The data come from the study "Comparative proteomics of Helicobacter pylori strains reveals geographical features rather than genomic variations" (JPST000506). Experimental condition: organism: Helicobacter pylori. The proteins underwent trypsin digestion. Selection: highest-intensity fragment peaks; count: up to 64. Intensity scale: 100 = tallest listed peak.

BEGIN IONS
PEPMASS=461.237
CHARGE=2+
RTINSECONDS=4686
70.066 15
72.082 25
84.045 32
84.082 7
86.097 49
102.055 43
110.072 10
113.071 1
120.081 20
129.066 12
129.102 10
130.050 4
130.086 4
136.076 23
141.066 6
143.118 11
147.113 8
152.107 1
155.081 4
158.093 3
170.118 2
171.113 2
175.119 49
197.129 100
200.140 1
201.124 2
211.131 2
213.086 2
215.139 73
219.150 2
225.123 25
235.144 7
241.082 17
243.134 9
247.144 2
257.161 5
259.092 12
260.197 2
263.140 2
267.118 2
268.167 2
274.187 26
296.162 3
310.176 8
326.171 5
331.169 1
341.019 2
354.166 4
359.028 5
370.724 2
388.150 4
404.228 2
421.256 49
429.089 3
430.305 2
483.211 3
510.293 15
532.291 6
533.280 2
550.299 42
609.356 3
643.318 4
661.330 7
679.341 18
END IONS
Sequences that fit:
1. ELEEFVR (prob. 99%)
Formula: C41H64N10O14
Intensity explained: 64%
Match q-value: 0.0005
Protein: Aspartate--tRNA(Asp/Asn) ligase (aspS, P56459)
Residues: 338-344
Organism: Helicobacter pylori
Precursor neutral mass: 920.459 Da
Residues the ladder does not order: E1-L2
Fragment assignments: 175.12 [y1 +R]; 274.19 [y2 +V]; 421.26 [y3 +F]; 550.30 [y4 +E]; 679.34 [y5 +E]; 243.13 [b2 +EL]; 158.09 [y1-NH3]; 257.16 [y2-NH3]; 404.23 [y3-NH3]; 532.29 [y4-H2O]; 661.33 [y5-H2O]; 331.17 [y5-H2O^2]; 225.12 [b2-H2O]; 354.17 [b3-H2O]; 483.21 [b4-H2O]; 102.06 [a1]; 215.14 [a2]; 219.15 [int. FV-CO]; 241.08 [int. EE-H2O]; 247.14 [int. FV]; 259.09 [int. EE]; 72.08 [V immonium]; 84.05 [E-H2O immonium]; 86.10 [L/I immonium]; 120.08 [F immonium]